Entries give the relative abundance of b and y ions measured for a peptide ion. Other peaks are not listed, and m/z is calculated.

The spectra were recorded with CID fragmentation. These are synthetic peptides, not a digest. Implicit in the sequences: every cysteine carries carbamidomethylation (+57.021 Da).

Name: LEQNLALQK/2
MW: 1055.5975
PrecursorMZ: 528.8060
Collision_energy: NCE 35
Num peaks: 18
230.150 2 y4++
243.134 33 b2
275.171 12 y2
286.692 4 y5++
371.193 13 b3
388.255 40 y3
407.743 34 y7++
459.293 53 y4
472.264 100 y8++
485.235 17 b4
572.377 13 y5
598.320 19 b5
669.357 20 b6
686.420 35 y6
782.441 12 b7
814.478 93 y7
910.499 46 b8
943.521 6 y8

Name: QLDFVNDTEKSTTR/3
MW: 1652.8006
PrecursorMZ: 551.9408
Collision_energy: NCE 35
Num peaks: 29
175.119 1 y1
189.111 1 y3++
242.150 3 b2
276.167 2 y2
296.674 2 y5++
357.177 1 b3
361.196 1 y6++
377.214 2 y3
411.719 14 y7++
464.246 5 y4
469.233 8 y8++
504.245 1 b4
526.254 96 y9++
575.789 100 y10++
592.341 1 y5
603.314 1 b5
639.304 1 b11++
649.323 27 y11++
689.828 2 b12++
706.836 40 y12++
717.357 1 b6
721.384 1 y6
763.378 2 y13++
822.432 1 y7
832.384 1 b7
933.431 1 b8
937.458 1 y8
1051.501 1 y9
1062.474 1 b9

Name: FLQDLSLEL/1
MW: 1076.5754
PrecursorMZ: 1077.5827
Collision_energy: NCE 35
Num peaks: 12
374.229 1 y3
389.218 2 b3
461.261 2 y4
504.245 8 b4
574.345 4 y5
617.329 17 b5
689.372 10 y6
704.361 16 b6
817.430 38 y7
817.445 38 b7
930.514 1 y8
946.488 100 b8

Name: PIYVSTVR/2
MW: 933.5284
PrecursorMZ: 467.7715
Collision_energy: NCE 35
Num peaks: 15
175.119 1 y1
211.144 21 b2
274.187 1 y2
362.703 1 y6++
374.207 14 b3
375.235 6 y3
419.245 1 y7++
462.267 15 y4
473.276 1 b4
560.308 2 b5
561.336 18 y5
661.356 1 b6
724.399 100 y6
760.424 1 b7
837.483 5 y7

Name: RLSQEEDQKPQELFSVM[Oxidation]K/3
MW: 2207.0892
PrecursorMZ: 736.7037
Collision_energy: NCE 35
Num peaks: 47
243.145 1 b4++
270.192 2 b2
294.148 4 y2
307.666 1 b5++
357.224 3 b3
370.704 1 y6++
372.188 1 b6++
393.217 1 y3
429.701 1 b7++
435.225 1 y7++
480.249 6 y4
485.283 6 b4
493.731 1 b8++
499.255 1 y8++
547.781 27 y9++
557.778 3 b9++
606.304 4 b10++
611.829 6 y10++
614.326 14 b5
627.317 8 y5
670.334 3 b11++
675.858 29 y11++
740.401 2 y6
743.368 14 b6
791.397 8 b13++
797.893 3 y13++
858.395 100 b7
862.414 1 y14++
864.931 8 b14++
869.444 7 y7
908.447 6 b15++
926.443 1 y15++
957.981 18 b16++
986.454 44 b8
997.502 2 y8
1026.501 1 y17++
1031.499 24 b17++
1094.555 55 y9
1114.549 24 b9
1211.601 1 b10
1222.650 1 y10
1339.660 1 b11
1350.709 1 y11
1465.736 1 y12
1468.703 1 b12
1581.787 1 b13
1728.855 1 b14

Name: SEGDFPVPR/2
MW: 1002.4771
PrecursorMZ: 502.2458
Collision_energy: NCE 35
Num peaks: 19
175.119 3 y1
217.082 31 b2
234.650 1 y4++
272.172 35 y2
274.103 8 b3
308.184 1 y5++
371.240 11 y3
389.130 23 b4
394.208 1 y7++
458.730 2 y8++
468.293 100 y4
536.199 39 b5
615.361 42 y5
633.251 2 b6
730.388 7 y6
732.320 21 b7
787.410 84 y7
829.373 1 b8
916.452 1 y8